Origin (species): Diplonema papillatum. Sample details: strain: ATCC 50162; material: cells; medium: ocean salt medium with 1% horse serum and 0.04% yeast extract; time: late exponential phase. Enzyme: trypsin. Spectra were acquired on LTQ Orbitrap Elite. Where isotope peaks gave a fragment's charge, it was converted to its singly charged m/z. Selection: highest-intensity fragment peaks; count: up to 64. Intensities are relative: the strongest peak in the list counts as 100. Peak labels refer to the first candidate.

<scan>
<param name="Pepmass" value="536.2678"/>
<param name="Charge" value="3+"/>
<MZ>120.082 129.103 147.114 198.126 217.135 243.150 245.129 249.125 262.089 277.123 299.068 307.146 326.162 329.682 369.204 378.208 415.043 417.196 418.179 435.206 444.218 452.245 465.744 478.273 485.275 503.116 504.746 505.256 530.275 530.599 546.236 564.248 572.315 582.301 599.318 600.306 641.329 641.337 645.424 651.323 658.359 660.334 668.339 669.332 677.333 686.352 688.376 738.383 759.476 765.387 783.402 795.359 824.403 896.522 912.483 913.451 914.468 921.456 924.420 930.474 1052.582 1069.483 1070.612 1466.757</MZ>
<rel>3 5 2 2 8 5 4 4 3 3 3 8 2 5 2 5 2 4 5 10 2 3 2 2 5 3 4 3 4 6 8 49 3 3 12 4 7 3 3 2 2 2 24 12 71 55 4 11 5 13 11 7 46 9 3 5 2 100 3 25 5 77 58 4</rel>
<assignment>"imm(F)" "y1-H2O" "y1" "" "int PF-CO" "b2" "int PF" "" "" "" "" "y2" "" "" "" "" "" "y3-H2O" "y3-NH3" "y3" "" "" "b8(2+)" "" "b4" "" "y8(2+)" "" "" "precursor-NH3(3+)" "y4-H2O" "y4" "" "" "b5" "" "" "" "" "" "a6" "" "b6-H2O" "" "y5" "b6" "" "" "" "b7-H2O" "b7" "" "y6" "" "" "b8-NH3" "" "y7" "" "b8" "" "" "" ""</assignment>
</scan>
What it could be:
* (+57.02)-GKLENSPFIEQC(+57.02)K (confidence 45%)
* GK(+57.02)LENSPFIEQC(+57.02)K (confidence 25%)
Too few site-determining ions to place the modification firmly.